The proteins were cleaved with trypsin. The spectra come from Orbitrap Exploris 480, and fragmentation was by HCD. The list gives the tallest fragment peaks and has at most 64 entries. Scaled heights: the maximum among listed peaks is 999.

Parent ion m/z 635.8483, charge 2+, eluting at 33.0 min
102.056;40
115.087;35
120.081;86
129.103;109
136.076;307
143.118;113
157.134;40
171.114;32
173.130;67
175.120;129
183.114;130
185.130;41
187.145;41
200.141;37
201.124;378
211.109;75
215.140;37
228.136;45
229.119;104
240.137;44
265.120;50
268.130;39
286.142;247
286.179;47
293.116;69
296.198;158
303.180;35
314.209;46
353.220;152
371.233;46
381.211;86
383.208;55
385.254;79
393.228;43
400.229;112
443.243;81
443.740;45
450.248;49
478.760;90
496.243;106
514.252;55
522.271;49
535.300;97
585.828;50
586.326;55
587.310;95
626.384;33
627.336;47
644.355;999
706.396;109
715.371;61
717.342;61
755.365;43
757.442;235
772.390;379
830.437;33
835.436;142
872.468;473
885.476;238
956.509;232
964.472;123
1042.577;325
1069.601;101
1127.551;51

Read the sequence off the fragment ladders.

The neutral mass calculated from the precursor m/z 635.8483 and charge 2+ is 1269.682 Da.

y ions, from the C-terminus, starting at water plus a proton (19.018):
y1 175.120: +156.102 = R
y2 303.180: +128.060 = Q
y3 400.229: +97.049 = P
y5 644.355: +244.126 = a mass that would fit F + P, or L/I + M
y6 757.442: +113.087 = L/I
y7 872.468: +115.026 = D
y9 1042.577: +170.109 = a mass that would fit A + V, or G + L/I
From the end of the y ladder to the whole peptide (MH+): 228.11 = a mass that would fit D + L/I, or E + V, or M + P

We read the b series from the N-terminus, starting from a proton (1.007):
b2 229.119: +228.112 = a mass that would fit D + L/I, or E + V, or M + P
b3 286.142: +57.023 = G
b5 514.252: +228.110 = a mass that would fit D + L/I, or E + V, or M + P
b6 627.336: +113.084 = L/I

From b 286.142, y 872.468 and the neutral mass: 113.09 = L/I

Result: <228.112>GLDL<244.126>PQR, incomplete where a mass is shown. Leu and Ile weigh the same, so both are written L.

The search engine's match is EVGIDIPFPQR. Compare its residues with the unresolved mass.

EV weighs 228.111, for the gap of 228.112.
PF weighs 244.121, for the gap of 244.126.
Total: 1269.672 Da calculated, 1269.682 Da from the precursor.

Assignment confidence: confident
Explained peaks: y1 (175.120), y2 (303.180), y3 (400.229), y5 (644.355), y6 (757.442), y7 (872.468), y9 (1042.577), b2 (229.119), b3 (286.142), b5 (514.252), b6 (627.336), y3-NH3 (383.208), b2-H2O (211.109), b3-H2O (268.130), b4-H2O (381.211), b5-H2O (496.243), a1 (102.056), a2 (201.124), int GI-CO (143.118), int GI (171.114), imm. F (120.081)